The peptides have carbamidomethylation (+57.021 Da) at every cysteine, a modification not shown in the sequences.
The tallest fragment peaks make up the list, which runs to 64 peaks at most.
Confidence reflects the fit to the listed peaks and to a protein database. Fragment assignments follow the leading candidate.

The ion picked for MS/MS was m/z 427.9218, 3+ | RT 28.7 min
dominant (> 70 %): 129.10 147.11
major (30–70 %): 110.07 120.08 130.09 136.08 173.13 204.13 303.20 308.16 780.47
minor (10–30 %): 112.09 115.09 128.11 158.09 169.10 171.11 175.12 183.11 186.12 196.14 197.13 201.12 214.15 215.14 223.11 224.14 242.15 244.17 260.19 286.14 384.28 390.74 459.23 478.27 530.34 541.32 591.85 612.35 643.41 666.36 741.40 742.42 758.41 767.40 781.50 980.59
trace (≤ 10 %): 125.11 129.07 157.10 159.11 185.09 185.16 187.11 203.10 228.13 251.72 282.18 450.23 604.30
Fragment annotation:
  147.11 y1
  204.13 y2
  303.20 y3
  643.41 y6
  780.47 y7
  390.74 y7²⁺
  980.59 y9
  541.32 y10²⁺
  591.85 y11²⁺
  201.12 b2
  129.10 y1-H2O
  130.09 y1-NH3
  186.12 y2-H2O
  187.11 y2-NH3
  183.11 b2-H2O
  173.13 a2
  478.27 int. HNII
  110.07 imm H
Matches:
1) VTTTVHNIIVGK: very high, 99%
Precursor error: -1.3 ppm; Share of listed intensity explained: 50%; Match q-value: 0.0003

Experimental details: Species listed for the study: Homo sapiens and Mus musculus. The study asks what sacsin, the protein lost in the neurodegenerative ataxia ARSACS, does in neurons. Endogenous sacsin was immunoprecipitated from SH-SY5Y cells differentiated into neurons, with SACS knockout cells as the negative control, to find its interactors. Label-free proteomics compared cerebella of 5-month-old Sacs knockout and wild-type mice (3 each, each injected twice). Recorded for this sample: strain: C57BL/6; material: cerebellum; genotype: wild type; extract: whole tissue lysate (8 M urea); method: Orbitrap Exploris 480. Proteins were digested with trypsin. The peptide ions were fragmented by HCD.